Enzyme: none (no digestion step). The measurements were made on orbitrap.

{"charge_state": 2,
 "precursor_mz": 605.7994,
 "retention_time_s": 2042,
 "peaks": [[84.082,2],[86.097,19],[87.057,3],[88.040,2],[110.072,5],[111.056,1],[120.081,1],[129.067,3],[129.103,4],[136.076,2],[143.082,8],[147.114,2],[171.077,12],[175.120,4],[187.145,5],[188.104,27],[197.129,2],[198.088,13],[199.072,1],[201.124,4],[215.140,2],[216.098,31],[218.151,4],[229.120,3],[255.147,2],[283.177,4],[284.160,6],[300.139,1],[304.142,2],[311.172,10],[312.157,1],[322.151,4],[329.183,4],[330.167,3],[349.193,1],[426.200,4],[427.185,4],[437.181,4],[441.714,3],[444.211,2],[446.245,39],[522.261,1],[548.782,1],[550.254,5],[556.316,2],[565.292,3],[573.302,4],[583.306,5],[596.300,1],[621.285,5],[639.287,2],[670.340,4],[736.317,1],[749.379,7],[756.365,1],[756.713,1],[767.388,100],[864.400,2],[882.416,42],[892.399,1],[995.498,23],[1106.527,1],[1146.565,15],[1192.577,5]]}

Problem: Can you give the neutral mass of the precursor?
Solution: It is 1209.584 Da, since (m/z − 1.00728) × 2 gives that value.

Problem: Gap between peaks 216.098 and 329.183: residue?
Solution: A gap of 113.085 fits leucine or isoleucine (L/I), residue mass 113.084.

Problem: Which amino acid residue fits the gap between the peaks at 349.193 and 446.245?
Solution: Peak-to-peak difference 97.052; matches proline (P), residue mass 97.053.

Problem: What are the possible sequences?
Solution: NTIDPSHPMAK 99%

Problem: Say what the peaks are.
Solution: 84.082 -> K-NH3 immonium, 86.097 -> L/I immonium, 87.057 -> a1, 88.040 -> D immonium, 110.072 -> H immonium, 129.103 -> y1-H2O, 147.114 -> y1, 187.145 -> internal-TI-CO, 188.104 -> a2, 197.129 -> internal-TI-H2O, 198.088 -> b2-H2O, 199.072 -> b2-NH3, 201.124 -> y2-NH3, 215.140 -> internal-TI, 216.098 -> b2, 218.151 -> y2, 229.120 -> internal-ID, 300.139 -> internal-PMA, 304.142 -> internal-PSH-H2O, 311.172 -> b3-H2O, 312.157 -> b3-NH3, 322.151 -> internal-PSH, 329.183 -> b3, 330.167 -> internal-TID, 349.193 -> y3, 426.200 -> b4-H2O, 427.185 -> b4-NH3, 437.181 -> internal-DPSH, 441.714 -> y8++, 444.211 -> b4, 446.245 -> y4, 548.782 -> y10++, 583.306 -> y5, 621.285 -> internal-PSHPMA, 670.340 -> y6, 749.379 -> y7-H2O, 767.388 -> y7, 864.400 -> y8-H2O, 882.416 -> y8, 995.498 -> y9